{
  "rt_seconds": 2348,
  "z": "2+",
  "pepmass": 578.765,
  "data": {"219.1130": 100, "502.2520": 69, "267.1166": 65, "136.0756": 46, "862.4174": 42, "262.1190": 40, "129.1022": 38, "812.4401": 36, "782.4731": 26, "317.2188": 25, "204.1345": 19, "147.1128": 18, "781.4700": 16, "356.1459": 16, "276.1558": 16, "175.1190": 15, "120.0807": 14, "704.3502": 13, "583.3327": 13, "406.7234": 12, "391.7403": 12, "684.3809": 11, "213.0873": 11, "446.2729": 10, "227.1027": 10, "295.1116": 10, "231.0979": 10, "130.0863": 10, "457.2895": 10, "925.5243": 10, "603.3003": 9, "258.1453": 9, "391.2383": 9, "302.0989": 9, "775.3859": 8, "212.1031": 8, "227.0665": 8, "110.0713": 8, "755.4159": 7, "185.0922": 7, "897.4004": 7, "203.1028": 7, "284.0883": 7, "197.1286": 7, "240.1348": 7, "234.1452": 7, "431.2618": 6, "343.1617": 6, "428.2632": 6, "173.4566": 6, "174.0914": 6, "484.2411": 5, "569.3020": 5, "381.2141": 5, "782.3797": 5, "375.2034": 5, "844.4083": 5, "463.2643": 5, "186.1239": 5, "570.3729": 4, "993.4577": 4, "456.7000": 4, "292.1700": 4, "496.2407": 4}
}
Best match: YMSATTPEEK [firm]
Mods: none
Chemical formula: C49H77N11O19S
Calculated mass: 1155.5118 Da
Share of listed intensity explained: 40%
Bonds covered: 8 of 9
Protein: LemA family protein (lemA, D5RCH2)
Protein positions: 78-87
Precursor neutral mass: 1155.515 Da
Stretches of unproven order: P7-E8
Annotation: 129.10 is y1-H2O; 130.09 is y1-NH3; 136.08 is imm Y; 147.11 is y1; 258.15 is y2-H2O; 267.12 is a2; 276.16 is y2; 295.11 is b2; 356.15 is internal-PEE; 484.24 is y4-H2O; 502.25 is y4; 603.30 is y5; 704.35 is y6; 775.39 is y7; 844.41 is y8-H2O; 862.42 is y8; 993.46 is y9
Probable co-eluting peptide: EDGAPNIGPKR/2 at m/z 577.30, with 175.12 is y1; 302.10 is b3; 457.29 is y4; 570.37 is y5; 781.47 is y7

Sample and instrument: The sample derives from Fusobacterium nucleatum subsp. nucleatum ATCC 23726. Sample conditions: strain: ATCC 23726; material: cells; genome: NZ_CP028109.1. Digestion was done with trypsin. Mass spectrometer Orbitrap Fusion, fragmentation HCD.